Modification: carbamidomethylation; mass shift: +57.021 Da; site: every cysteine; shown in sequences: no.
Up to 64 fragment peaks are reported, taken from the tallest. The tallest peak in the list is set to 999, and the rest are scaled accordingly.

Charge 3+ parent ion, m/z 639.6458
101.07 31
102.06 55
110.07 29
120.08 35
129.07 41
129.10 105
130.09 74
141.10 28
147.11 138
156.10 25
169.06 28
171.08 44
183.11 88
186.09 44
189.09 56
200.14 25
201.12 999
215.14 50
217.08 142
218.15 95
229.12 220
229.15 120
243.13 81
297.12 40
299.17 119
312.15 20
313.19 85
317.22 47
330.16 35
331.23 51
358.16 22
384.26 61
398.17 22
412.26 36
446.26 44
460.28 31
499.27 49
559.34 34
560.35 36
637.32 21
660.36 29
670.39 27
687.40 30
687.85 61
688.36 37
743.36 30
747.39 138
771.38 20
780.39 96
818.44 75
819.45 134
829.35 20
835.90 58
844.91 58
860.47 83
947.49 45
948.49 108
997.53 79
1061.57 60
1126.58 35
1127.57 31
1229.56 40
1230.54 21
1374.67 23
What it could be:
* DLEGQTFEHLSAEELAK (99%)
Elemental formula: C83H129N21O31
Precursor error: -0.4 ppm
Share of listed intensity explained: 62%
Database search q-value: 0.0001
Protein match: Deubiquitinase MYSM1 (MYSM1, Q5VVJ2)
What each peak is:
101.07 31 Imm-Q
102.06 55 Imm-E
110.07 29 Imm-H
120.08 35 Imm-F
129.07 41 unknown
129.10 105 y_1-H2O+
130.09 74 y_1-NH3+
141.10 28 unknown
147.11 138 y_1+
156.10 25 unknown
169.06 28 unknown
171.08 44 unknown
183.11 88 unknown
186.09 44 int(GQ)
189.09 56 unknown
200.14 25 y_2-H2O+
201.12 999 a_2+
215.14 50 int(LE-CO)
217.08 142 unknown
218.15 95 y_2+
229.12 220 b_2+
229.15 120 unknown
243.13 81 int(LE)
297.12 40 unknown
299.17 119 unknown
312.15 20 unknown
313.19 85 unknown
317.22 47 unknown
330.16 35 a_3+
331.23 51 y_3+
358.16 22 b_3+
384.26 61 unknown
398.17 22 unknown
412.26 36 unknown
446.26 44 unknown
460.28 31 y_4+
499.27 49 y_9++
559.34 34 unknown
560.35 36 unknown
637.32 21 y_11++
660.36 29 y_6+
670.39 27 unknown
687.40 30 unknown
687.85 61 y_12++
688.36 37 unknown
743.36 30 y_13-NH3++
747.39 138 y_7+
771.38 20 y_14-H2O++
780.39 96 y_14++
818.44 75 unknown
819.45 134 unknown
829.35 20 unknown
835.90 58 y_15-H2O++
844.91 58 y_15++
860.47 83 y_8+
947.49 45 unknown
948.49 108 unknown
997.53 79 y_9+
1061.57 60 unknown
1126.58 35 y_10+
1127.57 31 unknown
1229.56 40 unknown
1230.54 21 unknown
1374.67 23 unknown
Looks chimeric with: TDLEMQIEGLK/2 at m/z 638.83, with b_2+ at 217.08 | y_3+ at 317.22 | y_4+ at 446.26 | y_5+ at 559.34 | y_6+ at 687.40 | y_7+ at 818.44 | y_8+ at 947.49

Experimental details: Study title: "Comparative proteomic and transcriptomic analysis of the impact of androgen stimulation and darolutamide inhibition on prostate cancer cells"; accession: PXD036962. Sample origin: Homo sapiens. Experimental condition: strain: VCaP; material: prostate cancer cell line. Proteins were subjected to digestion with trypsin. Acquisition: HCD on Q Exactive Plus.